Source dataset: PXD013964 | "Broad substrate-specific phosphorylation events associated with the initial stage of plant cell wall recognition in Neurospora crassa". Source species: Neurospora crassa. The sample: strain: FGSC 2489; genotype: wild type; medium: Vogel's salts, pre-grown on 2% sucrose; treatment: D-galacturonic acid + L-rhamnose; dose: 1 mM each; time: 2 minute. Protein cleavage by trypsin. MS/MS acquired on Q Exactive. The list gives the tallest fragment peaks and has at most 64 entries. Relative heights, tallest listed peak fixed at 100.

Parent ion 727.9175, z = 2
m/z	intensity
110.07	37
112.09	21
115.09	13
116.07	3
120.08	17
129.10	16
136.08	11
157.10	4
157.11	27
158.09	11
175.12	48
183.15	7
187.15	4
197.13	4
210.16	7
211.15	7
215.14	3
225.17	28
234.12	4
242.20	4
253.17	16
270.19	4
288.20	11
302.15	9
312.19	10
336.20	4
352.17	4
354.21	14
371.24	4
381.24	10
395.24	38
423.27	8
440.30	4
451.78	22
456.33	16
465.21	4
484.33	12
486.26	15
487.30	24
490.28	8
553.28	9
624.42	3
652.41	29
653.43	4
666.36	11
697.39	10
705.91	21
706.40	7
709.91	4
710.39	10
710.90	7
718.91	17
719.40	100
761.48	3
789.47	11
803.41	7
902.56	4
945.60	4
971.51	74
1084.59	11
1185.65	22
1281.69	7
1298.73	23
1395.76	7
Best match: RLTIPAHLAYGSR (high)
Modified residues: none; Molecular formula: C65H107N21O17; Precursor error: +3.5 ppm; Intensity explained: 77%; Source protein: FK506-binding protein 4 (fkr-4, Q7SCN0); Organism: Neurospora crassa; Neutral mass: 1453.820 Da; Residues the ladder does not order: P5-A6, Y10-S12
Assignments:
- precursor-NH3++, 719.40
- y9, 971.51
- y1, 175.12
- b7++, 395.24
- immonium H, 110.07
- b6, 652.41
- y1-H2O, 157.11
- b9++, 487.30
- y12, 1298.73
- b8++, 451.78
- y11, 1185.65
- immonium R-NH3, 112.09
- precursor-H2O++, 718.91
- b2-NH3, 253.17
- a4, 456.33
- y9++, 486.26
- b3-NH3, 354.21
- b4, 484.33
- y10, 1084.59
- b7, 789.47
- immonium Y, 136.08
- y1-NH3, 158.09
- y6, 666.36
- internal-TIP, 312.19
- y3-NH3, 302.15
- y5, 553.28
- internal-IP-CO, 183.15
- y12-NH3, 1281.69
- y7, 803.41
- internal-IP, 211.15
- y4-NH3, 465.21
- a2, 242.20
- internal-LT-CO, 187.15
- internal-LT-H2O, 197.13
- b3, 371.24
- b2, 270.19
- b8, 902.56
- internal-LT, 215.14
- a6, 624.42
- a7, 761.48